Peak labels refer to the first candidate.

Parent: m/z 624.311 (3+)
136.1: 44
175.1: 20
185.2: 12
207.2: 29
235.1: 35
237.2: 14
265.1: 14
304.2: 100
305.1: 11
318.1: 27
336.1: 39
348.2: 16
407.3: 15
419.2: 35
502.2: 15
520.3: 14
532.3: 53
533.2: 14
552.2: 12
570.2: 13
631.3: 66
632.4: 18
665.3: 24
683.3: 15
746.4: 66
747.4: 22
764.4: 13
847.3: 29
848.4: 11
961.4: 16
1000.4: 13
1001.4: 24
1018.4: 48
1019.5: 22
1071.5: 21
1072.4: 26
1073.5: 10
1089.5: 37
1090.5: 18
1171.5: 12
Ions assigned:
| m/z | ion |
|---|---|
| 175.1 | y1+ |
| 304.2 | y2+ |
| 419.2 | y3+ |
| 532.3 | y4+ |
| 631.3 | y5+ |
| 746.4 | y6+ |
| 847.3 | y7+ |
| 961.4 | y8+ |
| 1018.4 | y9+ |
| 1089.5 | y10+ |
| 235.1 | b2+ |
| 336.1 | b3+ |
| 570.2 | b5+ |
| 683.3 | b6+ |
| 1000.4 | y9-H2O+ |
| 1001.4 | y9-NH3+ |
| 1071.5 | y10-H2O+ |
| 1072.4 | y10-NH3+ |
| 318.1 | b3-H2O+ |
| 552.2 | b5-H2O+ |
| 665.3 | b6-H2O+ |
| 764.4 | b7-H2O+ |
| 207.2 | a2+ |
| 136.1 | immonium Y |
| 533.2 | y4+ isotope |
| 632.4 | y5+ isotope |
| 747.4 | y6+ isotope |
| 848.4 | y7+ isotope |
| 1019.5 | y9+ isotope |
| 1073.5 | y10-NH3+ isotope |
| 1090.5 | y10+ isotope |
Candidate: YATYALVAGNTDVLDER
ID confidence: firm, 99%
Mods: none
Matched intensity: 88%
Bonds covered: 14 of 16
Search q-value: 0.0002
Protein: Allophycocyanin, beta subunit (Tery_3835, Q10XZ6)
Organism: Trichodesmium erythraeum
Neutral mass: 1869.911 Da
Order not shown by the fragments: Y1-A2, Y4-A5

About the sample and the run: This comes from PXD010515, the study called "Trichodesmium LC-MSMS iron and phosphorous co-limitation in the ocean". Taxonomy: Trichodesmium erythraeum IMS101. Proteins extracted, embedded in polyacrylamide tube gel, reduced, alkylated, trypsin digested, peptides extracted; label-free LC-MS/MS on Orbitrap Fusion. Experimental condition: strain: IMS101. Digestion: trypsin. MS instrument: Orbitrap Fusion. Expect fragment mass errors of up to 0.5 m/z.